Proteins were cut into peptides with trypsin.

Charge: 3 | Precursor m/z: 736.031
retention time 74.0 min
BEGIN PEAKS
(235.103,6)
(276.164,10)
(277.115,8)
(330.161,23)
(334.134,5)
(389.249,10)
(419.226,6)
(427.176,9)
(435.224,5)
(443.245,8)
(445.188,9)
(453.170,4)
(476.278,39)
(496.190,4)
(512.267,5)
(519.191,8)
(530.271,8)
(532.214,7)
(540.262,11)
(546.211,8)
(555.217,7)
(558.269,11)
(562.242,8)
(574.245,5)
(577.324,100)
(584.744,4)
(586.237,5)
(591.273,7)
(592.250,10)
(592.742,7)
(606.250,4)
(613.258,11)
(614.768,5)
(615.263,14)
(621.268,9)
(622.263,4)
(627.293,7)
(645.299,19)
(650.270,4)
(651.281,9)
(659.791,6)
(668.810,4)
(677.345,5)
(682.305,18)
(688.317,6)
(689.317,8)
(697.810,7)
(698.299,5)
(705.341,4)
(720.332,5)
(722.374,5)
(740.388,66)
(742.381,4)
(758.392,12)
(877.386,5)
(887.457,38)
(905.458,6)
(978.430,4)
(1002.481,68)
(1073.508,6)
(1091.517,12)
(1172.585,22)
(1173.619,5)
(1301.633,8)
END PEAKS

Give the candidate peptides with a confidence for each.
1. SLEIDSLFEGIDFYTSITR (confidence 99%)

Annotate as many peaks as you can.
[(276.164, "y2"), (389.249, "y3"), (476.278, "y4"), (577.324, "y5"), (740.388, "y6"), (887.457, "y7"), (1002.481, "y8"), (1172.585, "y10"), (1301.633, "y11"), (330.161, "b3"), (443.245, "b4"), (558.269, "b5"), (645.299, "b6"), (758.392, "b7"), (905.458, "b8"), (1091.517, "b10"), (722.374, "y6-H2O"), (435.224, "y7-H2O(2+)"), (540.262, "b5-H2O"), (627.293, "b6-H2O"), (1073.508, "b10-H2O"), (277.115, "int FE"), (445.188, "int EIDS")]

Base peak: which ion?
m/z 577.324 = y5; the last 5 residues (TSITR), charge 1+.

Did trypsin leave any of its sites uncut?
No.

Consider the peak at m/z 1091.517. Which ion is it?
Ion b10 is the peak at m/z 1091.517: the first 10 residues (SLEIDSLFEG), charge 1+.